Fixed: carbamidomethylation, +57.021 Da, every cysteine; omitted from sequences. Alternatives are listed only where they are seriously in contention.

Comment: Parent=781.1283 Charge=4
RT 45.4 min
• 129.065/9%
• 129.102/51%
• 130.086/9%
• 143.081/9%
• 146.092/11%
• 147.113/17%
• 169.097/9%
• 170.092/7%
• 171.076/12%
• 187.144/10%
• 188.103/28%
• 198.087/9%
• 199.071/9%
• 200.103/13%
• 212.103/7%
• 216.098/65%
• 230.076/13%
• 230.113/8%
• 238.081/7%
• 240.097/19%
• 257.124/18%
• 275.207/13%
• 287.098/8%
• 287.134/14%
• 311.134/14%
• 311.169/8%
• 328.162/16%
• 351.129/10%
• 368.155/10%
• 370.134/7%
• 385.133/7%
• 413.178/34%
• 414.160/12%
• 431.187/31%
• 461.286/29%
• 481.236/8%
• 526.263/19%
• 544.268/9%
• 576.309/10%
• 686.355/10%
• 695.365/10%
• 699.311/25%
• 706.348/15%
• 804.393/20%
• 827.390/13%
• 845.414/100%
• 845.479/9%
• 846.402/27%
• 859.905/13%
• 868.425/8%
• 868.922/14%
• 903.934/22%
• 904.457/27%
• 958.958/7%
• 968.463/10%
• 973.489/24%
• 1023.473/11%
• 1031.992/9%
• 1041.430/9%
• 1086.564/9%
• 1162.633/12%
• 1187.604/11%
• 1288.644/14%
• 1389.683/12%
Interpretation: NTNTINNGTQQQAQ(deam)SMTTTIKPGDDWKK [0.45]; alternatively NTNTINN(deam)GTQQQAQSMTTTIKPGDDWKK [0.30]; alternatively NTNTINNGTQQQ(deam)AQSMTTTIKPGDDWKK [0.05]
Positional isomers that this scan does not fully resolve.
Observed mass: 3120.484 Da
Fragment matches under the best match:
m/z 147.113: y1
m/z 275.207: y2
m/z 461.286: y3
m/z 576.309: y4
m/z 845.414: y7
m/z 695.365: y12^2
m/z 804.393: y14^2
m/z 868.922: y15^2
m/z 904.457: y16^2
m/z 968.463: y17^2
m/z 216.098: b2
m/z 431.187: b4
m/z 544.268: b5
m/z 129.102: y1-18
m/z 130.086: y1-17
m/z 827.390: y7-18
m/z 686.355: y12-18^2
m/z 198.087: b2-18
m/z 199.071: b2-17
m/z 413.178: b4-18
m/z 414.160: b4-17
m/z 526.263: b5-18
m/z 188.103: a2
m/z 200.103: internal QA
m/z 212.103: internal TQ-18
m/z 230.113: internal TQ
m/z 257.124: internal QQ
m/z 287.134: internal GTQ
m/z 328.162: internal QQA
m/z 385.133: internal PGDD
m/z 699.311: internal PGDDWK

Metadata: Species of origin: Homo sapiens. Conditions of this sample: clinical group: histologically normal; time: adult; material: CD8+ T cells; extract: basic reversed-phase peptide fractionation; method: basic reversed-phase fractionation, LTQ Orbitrap Elite; fraction: 04. Digestion enzyme: trypsin. Note that fragmentation was by HCD.